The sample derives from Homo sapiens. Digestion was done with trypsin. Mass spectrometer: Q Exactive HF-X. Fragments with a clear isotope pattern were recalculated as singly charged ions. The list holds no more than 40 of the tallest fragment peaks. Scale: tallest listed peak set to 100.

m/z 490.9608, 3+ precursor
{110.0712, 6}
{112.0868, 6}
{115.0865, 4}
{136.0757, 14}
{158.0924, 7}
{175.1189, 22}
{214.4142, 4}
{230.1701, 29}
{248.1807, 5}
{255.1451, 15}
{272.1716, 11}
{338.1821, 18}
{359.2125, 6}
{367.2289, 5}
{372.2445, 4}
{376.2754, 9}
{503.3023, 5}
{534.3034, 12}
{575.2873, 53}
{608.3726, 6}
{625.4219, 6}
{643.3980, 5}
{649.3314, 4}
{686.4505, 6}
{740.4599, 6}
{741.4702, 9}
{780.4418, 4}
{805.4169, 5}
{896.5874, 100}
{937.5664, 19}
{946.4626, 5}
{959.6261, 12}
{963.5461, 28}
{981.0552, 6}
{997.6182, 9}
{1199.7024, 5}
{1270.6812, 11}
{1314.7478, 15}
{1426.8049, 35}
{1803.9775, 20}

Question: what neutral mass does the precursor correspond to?
The value is 1469.861 Da, the product of (m/z − 1.00728) and 3.

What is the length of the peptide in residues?
9 amino acid residues.

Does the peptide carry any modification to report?
Yes (a TMT 6/10/11-plex tag on the N-terminus and a TMT 6/10/11-plex tag on K7).

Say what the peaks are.
y1 +R (175.1189) | y2 +P (272.1716) | y4 +GK[TMT6plex] (686.4505) | y6 +PL (896.5874) | b1 +[TMT6plex]-E (359.2125) | b3 +TD (575.2873) | b7 (1199.7024) | y1-NH3 (158.0924) | y2-NH3 (255.1451) | internal PLGK[TMT6plex] (625.4219) | imm R-NH3 (112.0868) | tag ion (230.1701)

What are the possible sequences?
[TMT6plex]-ETDPLGK[TMT6plex]PR
Probability correct: 0.99